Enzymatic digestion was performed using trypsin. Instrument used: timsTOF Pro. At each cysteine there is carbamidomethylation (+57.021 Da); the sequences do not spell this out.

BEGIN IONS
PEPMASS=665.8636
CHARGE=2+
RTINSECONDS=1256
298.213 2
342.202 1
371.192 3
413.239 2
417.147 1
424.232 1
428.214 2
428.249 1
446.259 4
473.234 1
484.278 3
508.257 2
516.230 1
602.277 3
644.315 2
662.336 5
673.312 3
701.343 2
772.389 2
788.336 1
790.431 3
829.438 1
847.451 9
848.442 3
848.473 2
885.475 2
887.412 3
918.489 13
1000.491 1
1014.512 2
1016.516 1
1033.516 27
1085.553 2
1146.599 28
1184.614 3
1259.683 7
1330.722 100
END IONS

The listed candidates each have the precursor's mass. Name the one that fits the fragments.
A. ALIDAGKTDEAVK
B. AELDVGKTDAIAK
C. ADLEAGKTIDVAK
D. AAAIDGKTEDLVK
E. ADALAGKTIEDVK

Option A.

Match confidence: 99%
Assigned peaks: 298.213 (b3), 342.202 (internal LID), 413.239 (b4), 424.232 (y8^2), 428.249 (y4-H2O), 446.259 (y4), 484.278 (b5), 508.257 (y10-H2O^2), 662.336 (y6), 790.431 (y7), 829.438 (y8-H2O), 847.451 (y8), 885.475 (b9), 918.489 (y9), 1014.512 (b10), 1033.516 (y10), 1085.553 (b11), 1146.599 (y11), 1184.614 (b12), 1259.683 (y12), 1330.722 (precursor)